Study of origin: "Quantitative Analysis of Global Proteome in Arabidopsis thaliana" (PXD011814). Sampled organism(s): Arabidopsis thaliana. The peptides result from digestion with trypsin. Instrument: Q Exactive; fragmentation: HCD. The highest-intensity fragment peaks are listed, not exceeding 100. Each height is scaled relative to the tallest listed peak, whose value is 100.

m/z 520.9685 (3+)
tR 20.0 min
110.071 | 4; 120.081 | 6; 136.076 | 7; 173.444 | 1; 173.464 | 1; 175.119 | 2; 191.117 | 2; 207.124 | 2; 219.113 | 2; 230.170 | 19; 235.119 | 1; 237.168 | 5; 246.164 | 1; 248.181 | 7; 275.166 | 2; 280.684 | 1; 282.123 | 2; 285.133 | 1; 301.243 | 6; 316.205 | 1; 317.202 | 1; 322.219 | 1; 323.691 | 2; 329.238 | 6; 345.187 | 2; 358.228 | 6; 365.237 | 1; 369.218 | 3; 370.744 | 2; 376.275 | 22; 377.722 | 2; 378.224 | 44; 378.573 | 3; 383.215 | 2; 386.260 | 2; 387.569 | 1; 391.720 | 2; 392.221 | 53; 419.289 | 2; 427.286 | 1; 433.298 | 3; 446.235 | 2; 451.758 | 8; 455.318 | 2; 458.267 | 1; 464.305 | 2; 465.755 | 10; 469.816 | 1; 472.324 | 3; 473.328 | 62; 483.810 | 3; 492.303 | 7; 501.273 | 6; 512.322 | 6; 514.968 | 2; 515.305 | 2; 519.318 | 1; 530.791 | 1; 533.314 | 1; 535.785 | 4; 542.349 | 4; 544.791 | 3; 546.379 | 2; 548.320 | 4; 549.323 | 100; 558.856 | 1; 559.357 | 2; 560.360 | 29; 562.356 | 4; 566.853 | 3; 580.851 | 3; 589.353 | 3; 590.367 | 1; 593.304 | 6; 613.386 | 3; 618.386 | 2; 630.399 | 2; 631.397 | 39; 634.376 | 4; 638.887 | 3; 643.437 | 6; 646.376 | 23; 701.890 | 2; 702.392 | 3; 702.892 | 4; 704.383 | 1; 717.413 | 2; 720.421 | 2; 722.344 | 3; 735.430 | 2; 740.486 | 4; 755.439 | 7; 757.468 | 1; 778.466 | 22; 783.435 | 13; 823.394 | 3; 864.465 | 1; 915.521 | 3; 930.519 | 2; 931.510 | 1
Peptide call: (tmt)-VYGPHFASPK(tmt)
Probability correct: 0.99
Modified residues: a TMT 6/10/11-plex tag on the N-terminus and a TMT 6/10/11-plex tag on K10 | Chemical formula: C69[13C]8H115N15[15N]2O17 | Explained intensity: 71% | Bond coverage: 9 of 9 | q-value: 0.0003 | From protein: Glutathione S-transferase F9 (GSTF9, O80852) | Protein positions: 5-14 | Protein's organism: Arabidopsis thaliana | Precursor neutral mass: 1559.884 Da | Stretches of unproven order: none
What each peak is: 110.071 imm(H), 120.081 imm(F), 136.076 imm(Y), 191.117 int FA-CO, 207.124 int PH-CO, 219.113 int FA, 230.170 intact tag, 235.119 int PH, 237.168 y2 2+, 280.684 y3 2+, 285.133 int HF, 301.243 a1, 316.205 y4 2+, 329.238 b1, 376.275 y1, 383.215 b5-H2O 2+, 392.221 b5 2+, 455.318 y2-H2O, 458.267 y6 2+, 464.305 a2, 465.755 b6 2+, 473.328 y2, 492.303 b2, 501.273 b7 2+, 514.968 p-H2O 3+, 515.305 p-H2O 3+ isotope, 535.785 b8-H2O 2+, 542.349 y3-H2O, 544.791 b8 2+, 549.323 b3, 560.360 y3, 613.386 y4-H2O, 618.386 a4, 631.397 y4, 646.376 b4, 755.439 a5, 778.466 y5, 783.435 b5, 915.521 y6